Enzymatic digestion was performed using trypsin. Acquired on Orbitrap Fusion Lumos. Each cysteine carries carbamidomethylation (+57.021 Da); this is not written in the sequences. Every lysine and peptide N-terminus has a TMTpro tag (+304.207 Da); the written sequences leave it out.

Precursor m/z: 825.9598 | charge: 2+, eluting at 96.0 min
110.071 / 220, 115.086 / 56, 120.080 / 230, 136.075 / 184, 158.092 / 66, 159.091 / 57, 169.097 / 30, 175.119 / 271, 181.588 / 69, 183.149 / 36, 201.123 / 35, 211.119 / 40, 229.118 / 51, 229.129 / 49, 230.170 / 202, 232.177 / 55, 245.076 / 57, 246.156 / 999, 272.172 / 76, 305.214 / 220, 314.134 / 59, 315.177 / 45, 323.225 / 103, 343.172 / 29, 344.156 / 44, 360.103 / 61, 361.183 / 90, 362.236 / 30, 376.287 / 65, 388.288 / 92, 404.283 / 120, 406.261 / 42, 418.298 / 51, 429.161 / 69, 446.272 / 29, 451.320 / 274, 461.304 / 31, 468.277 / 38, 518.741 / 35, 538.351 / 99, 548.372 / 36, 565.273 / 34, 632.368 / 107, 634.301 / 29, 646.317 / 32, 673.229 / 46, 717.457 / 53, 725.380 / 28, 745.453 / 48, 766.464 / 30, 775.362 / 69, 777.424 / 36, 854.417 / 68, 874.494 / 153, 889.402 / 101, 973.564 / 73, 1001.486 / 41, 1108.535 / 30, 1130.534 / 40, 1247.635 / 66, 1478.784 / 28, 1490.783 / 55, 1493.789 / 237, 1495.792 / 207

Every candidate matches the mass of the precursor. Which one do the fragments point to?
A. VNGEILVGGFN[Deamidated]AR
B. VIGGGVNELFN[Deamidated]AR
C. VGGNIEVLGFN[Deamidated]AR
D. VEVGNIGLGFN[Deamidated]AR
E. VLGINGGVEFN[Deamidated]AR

C.

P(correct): 0.99
Interpreted peaks: immonium F at 120.080 | y1-NH3 at 158.092 | y1 at 175.119 | internal EV-CO at 201.123 | internal EV at 229.118 | y2-NH3 at 229.129 | y2 at 246.156 | intact tag at 305.214 | y3-H2O at 343.172 | y3-NH3 at 344.156 | y3 at 361.183 | a1 at 376.287 | b1 at 404.283 | b2 at 461.304 | y5 at 565.273 | b4 at 632.368 | a5 at 717.457 | b5 at 745.453 | y7 at 777.424 | b6 at 874.494 | b7 at 973.564 | y12 at 1247.635